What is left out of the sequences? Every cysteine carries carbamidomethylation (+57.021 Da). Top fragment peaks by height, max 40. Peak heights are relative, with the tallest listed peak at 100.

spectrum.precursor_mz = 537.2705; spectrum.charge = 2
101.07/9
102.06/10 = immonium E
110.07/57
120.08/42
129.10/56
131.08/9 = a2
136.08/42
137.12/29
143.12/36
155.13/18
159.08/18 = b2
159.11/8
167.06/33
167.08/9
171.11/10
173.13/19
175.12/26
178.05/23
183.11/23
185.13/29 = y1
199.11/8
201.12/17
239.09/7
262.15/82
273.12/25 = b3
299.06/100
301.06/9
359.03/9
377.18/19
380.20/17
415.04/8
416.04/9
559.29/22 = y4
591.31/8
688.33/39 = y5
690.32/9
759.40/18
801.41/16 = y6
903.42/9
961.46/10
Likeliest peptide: TGNLETCLR(+10) (almost certain, 99%)
Calculated monoisotopic mass: 1072.5211 Da; Backbone bonds with an ion: 5 of 8; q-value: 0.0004

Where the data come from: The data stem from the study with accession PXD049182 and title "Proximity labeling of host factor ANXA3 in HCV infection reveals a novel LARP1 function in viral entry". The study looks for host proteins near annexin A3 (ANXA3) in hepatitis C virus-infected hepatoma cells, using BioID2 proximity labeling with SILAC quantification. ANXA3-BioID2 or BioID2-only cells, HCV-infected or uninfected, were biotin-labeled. Sample details: organism: Homo sapiens; hepatitis C virus; strain: Huh7.5; material: cell lysate streptavidin pull-down; extract: biotinylated proteins, streptavidin enrichment, in-gel trypsin digest. Protease: trypsin. Instrument: Q Exactive, HCD.